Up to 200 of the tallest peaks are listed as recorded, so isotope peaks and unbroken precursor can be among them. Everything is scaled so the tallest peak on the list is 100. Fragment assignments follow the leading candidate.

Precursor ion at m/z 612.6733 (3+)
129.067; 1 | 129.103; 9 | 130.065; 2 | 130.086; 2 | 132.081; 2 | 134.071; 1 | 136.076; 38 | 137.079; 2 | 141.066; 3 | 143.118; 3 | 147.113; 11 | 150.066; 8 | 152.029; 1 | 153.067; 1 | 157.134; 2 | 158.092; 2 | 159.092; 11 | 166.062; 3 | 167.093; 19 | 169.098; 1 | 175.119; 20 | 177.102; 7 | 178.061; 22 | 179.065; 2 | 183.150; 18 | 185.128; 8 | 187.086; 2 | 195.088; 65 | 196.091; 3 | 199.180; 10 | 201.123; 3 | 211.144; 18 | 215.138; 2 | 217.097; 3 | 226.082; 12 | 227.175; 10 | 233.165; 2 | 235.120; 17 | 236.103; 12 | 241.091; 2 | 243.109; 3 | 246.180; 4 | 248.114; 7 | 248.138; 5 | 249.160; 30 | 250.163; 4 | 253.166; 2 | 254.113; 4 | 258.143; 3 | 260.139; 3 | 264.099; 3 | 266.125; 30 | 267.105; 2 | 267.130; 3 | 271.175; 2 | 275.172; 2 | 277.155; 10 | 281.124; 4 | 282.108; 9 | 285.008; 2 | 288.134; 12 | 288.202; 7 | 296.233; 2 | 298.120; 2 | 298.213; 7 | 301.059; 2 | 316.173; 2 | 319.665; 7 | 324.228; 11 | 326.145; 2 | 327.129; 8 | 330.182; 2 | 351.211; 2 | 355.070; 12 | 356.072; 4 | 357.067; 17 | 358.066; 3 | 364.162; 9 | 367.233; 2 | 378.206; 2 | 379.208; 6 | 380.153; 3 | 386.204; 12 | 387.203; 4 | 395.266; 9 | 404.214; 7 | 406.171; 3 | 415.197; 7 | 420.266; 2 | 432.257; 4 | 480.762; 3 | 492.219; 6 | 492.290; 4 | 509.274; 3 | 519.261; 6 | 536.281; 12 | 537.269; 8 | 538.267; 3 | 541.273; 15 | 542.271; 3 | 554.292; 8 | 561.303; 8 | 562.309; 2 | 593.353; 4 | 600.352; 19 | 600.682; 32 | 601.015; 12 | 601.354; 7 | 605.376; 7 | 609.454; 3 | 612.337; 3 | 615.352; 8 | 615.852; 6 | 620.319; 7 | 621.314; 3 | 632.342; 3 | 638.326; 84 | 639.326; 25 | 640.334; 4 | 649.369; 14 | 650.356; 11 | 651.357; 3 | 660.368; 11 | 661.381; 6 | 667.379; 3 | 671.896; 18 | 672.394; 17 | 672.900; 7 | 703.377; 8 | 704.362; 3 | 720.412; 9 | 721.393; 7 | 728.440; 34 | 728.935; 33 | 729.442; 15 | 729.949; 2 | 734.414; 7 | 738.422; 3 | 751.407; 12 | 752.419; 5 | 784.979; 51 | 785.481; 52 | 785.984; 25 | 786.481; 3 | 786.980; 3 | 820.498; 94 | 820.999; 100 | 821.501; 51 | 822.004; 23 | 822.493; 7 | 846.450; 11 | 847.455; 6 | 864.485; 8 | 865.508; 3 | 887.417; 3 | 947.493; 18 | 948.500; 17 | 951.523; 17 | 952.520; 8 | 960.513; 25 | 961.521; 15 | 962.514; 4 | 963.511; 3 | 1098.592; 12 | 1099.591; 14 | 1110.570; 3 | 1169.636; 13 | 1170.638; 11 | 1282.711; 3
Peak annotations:
* 129.103 = y1-18
* 130.086 = y1-17
* 147.113 = y1
* 158.092 = a1
* 226.082 = b2-17
* 243.109 = b2
* 258.143 = y2-17
* 275.172 = y2
* 298.213 = internal LIA
* 319.665 = y5(2+)
* 324.228 = internal PLI
* 326.145 = b3-18
* 327.129 = b3-17
* 364.162 = internal PHE
* 386.204 = y3-18
* 395.266 = internal PLIA
* 404.214 = y3
* 492.219 = internal PHEQ
* 536.281 = b5-18
* 537.269 = b5-17
* 538.267 = b5-17 isotope
* 541.273 = y4
* 542.271 = y4 isotope
* 554.292 = b5
* 620.319 = y5-18
* 638.326 = y5
* 639.326 = y5 isotope
* 640.334 = y5 2nd isotope
* 649.369 = b6-18
* 650.356 = b6-17
* 651.357 = b6-17 isotope
* 667.379 = b6
* 720.412 = b7-18
* 721.393 = b7-17
* 738.422 = b7
* 751.407 = y6
* 864.485 = y7
* 951.523 = y8
* 952.520 = y8 isotope
* 1098.592 = y9
* 1099.591 = y9 isotope
* 1169.636 = y10
* 1170.638 = y10 isotope
* 1282.711 = y11
Leading candidate: [Carbamidomethyl]-QGTPLIAFSLLPHEQK (55%)

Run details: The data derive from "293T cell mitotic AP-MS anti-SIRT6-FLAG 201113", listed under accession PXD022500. The specimen is from Homo sapiens. Digestion: trypsin. How were the spectra acquired? On Q Exactive HF, using HCD.